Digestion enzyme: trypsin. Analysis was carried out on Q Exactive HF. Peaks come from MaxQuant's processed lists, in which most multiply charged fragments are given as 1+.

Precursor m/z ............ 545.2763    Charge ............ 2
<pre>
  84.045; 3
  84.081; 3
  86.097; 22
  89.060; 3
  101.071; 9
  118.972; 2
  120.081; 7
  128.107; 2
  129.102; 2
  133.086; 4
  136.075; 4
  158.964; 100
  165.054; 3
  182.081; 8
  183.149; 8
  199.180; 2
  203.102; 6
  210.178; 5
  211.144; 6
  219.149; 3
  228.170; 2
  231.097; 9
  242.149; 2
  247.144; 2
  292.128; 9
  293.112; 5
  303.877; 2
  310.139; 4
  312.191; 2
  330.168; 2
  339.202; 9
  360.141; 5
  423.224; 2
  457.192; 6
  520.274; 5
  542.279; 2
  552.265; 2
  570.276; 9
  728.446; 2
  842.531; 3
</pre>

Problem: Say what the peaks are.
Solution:
- immonium L/I, 86.097
- b5, 570.276
- y2-H2O, 292.128
- b2, 231.097
- immonium Q, 101.071
- PLQ internal, 339.202
- y1, 182.081
- a2, 203.102
- b4, 457.192
- y4, 520.274
- b3, 360.141
- y2-NH3, 293.112
- y2, 310.139
- immonium Y, 136.075
- immonium E-H2O, 84.045
- a5, 542.279
- y3, 423.224
- b5-H2O, 552.265

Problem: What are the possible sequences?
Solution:
1. TEEPIPLQY: secure

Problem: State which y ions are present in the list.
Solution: y1, y2, y3 and y4.

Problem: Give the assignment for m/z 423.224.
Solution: m/z 423.224 = y3; the last 3 residues (LQY), charge 1+.

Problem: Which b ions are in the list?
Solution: b2, b3, b4 and b5.